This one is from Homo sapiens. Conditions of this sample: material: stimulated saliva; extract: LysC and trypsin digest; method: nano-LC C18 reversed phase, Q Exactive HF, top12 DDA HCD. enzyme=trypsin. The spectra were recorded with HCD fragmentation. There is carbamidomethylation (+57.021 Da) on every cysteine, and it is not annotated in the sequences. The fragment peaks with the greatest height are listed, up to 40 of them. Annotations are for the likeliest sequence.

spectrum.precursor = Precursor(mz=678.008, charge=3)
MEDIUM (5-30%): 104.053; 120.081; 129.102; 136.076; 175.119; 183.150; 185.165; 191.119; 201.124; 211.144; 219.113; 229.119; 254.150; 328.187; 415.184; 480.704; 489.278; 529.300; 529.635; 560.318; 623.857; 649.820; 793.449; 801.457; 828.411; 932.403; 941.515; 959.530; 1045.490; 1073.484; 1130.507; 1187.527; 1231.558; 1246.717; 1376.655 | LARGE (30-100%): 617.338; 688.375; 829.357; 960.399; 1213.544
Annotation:
| m/z | ion |
|---|---|
| 175.119 | y1 |
| 489.278 | y4 |
| 560.318 | y5 |
| 617.338 | y6 |
| 688.375 | y7 |
| 801.457 | y8 |
| 959.530 | y10 |
| 829.357 | b7 |
| 415.184 | b7++ |
| 960.399 | b8 |
| 480.704 | b8++ |
| 1073.484 | b9 |
| 1130.507 | b10 |
| 1231.558 | b11 |
| 941.515 | y10-H2O |
| 1213.544 | b11-H2O |
| 932.403 | a8 |
| 1045.490 | a9 |
| 201.124 | SL internal |
| 104.053 | imm. M |
| 120.081 | imm. F |
Best candidate: (pyro)-QQGFDRNMLGTLAGANSLR 99%
Mods: cyclisation to pyroglutamate on the N-terminus
Intensity explained: 74%
Source protein: Plakophilin-1 (PKP1, Q13835)
Neutral mass: 2031.002 Da